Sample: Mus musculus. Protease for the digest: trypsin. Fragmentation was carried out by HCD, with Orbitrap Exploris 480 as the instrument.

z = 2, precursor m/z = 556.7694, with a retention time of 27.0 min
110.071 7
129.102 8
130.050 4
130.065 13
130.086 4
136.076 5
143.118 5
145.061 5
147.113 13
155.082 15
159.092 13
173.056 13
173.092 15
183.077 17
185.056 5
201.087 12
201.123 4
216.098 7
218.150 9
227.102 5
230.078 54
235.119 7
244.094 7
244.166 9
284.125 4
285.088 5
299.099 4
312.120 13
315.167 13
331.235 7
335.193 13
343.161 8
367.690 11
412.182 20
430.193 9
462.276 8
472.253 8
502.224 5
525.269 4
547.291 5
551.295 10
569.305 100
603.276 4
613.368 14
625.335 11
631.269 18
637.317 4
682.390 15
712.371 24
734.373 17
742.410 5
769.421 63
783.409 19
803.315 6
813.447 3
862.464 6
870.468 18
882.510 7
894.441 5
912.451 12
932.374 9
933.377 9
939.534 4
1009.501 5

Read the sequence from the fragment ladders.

The precursor's neutral mass is 1111.524 Da, given m/z 556.7694 and charge 2+.

Stepping through the y ions from the C-terminus, beginning from water plus a proton (19.018):
y1 147.113: +128.095 = K
y2 218.150: +71.037 = A
y3 331.235: +113.085 = L/I
y4 462.276: +131.041 = M
y5 625.335: +163.059 = Y
y6 712.371: +87.036 = S
y7 783.409: +71.038 = A
y8 912.451: +129.042 = E
Remaining mass between the last y ion and MH+: 200.08 = a gap that could be A + E

From these steps alone: [200.08 Da]EASYMLAK. Mass does not tell L from I, so L stands for either.

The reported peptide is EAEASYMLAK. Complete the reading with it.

EA accounts for the 200.08 gap (calc. 200.080).
The whole peptide comes to 1111.522 Da, against 1111.524 measured.

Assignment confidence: 0.99
Peak identities:
  129.102 y1-H2O
  130.086 y1-NH3
  136.076 immonium Y
  147.113 y1
  173.092 a2
  183.077 b2-H2O
  201.087 b2
  201.123 y2-NH3
  218.150 y2
  312.120 b3-H2O
  331.235 y3
  462.276 y4
  625.335 y5
  712.371 y6
  783.409 y7
  894.441 y8-H2O
  912.451 y8
Probable second peptide in the scan: SREEEWDPEYTPK, 3+, precursor 555.92. Ions: y2 244.166, b4 502.224, b5 631.269, y5 637.317, y6 734.373, b7 932.374